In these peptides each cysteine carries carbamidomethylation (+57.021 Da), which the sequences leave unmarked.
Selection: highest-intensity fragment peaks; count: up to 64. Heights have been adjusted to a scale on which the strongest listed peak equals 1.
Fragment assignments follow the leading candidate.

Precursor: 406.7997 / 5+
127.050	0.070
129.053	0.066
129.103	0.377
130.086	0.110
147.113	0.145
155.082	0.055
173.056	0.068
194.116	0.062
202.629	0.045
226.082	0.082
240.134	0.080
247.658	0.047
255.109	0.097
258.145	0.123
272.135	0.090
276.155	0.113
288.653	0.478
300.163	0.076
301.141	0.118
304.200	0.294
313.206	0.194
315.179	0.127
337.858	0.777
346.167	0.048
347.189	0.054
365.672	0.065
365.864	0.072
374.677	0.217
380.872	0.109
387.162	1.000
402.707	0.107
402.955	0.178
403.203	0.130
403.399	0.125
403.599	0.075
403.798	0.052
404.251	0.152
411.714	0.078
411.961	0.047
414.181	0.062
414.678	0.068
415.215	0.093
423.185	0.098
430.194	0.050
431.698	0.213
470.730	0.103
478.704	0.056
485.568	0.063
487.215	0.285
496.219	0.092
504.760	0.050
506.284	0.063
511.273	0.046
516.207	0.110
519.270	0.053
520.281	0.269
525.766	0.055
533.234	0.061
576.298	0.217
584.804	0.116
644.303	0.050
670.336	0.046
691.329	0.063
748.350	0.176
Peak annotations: {"147.11": "y1+", "276.16": "y2+", "404.25": "y3+", "202.63": "y3++", "576.30": "y5+", "288.65": "y5++", "691.33": "y6+", "346.17": "y6++", "748.35": "y7+", "374.68": "y7++", "431.70": "y8++", "496.22": "y9++", "272.14": "b2+", "387.16": "b3+", "516.21": "b4+", "644.30": "b5+", "415.22": "b7++", "520.28": "b9++", "347.19": "b9+++", "584.80": "b10++", "670.34": "b12++", "485.57": "b13+++", "129.10": "y1-H2O+", "130.09": "y1-NH3+", "258.15": "y2-H2O+", "194.12": "y3-NH3++", "365.67": "y7-H2O++", "423.19": "y8-NH3++", "487.22": "y9-H2O++", "255.11": "b2-NH3+", "511.27": "b9-H2O++", "403.20": "p-H2O^5", "403.40": "p-NH3^5", "155.08": "int GP", "173.06": "int GD", "430.19": "int GDKE", "403.60": "p-NH3^5 M+1", "403.80": "p-NH3^5 M+2"}
Candidate: DRDEKKGPLENGDGDKEK (99%)
Modified residues: none; Calculated monoisotopic mass: 2028.9712 Da; Protein: Polycomb group RING finger protein 2 (PCGF2, P35227); Location: 143-160; Precursor neutral mass: 2028.962 Da; Residues whose order the peaks leave open: D1-R2, K6-G7, P8-L9, G14-D15

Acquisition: Taxonomy: Homo sapiens. Proteins were subjected to digestion with trypsin. The fragments were produced by HCD.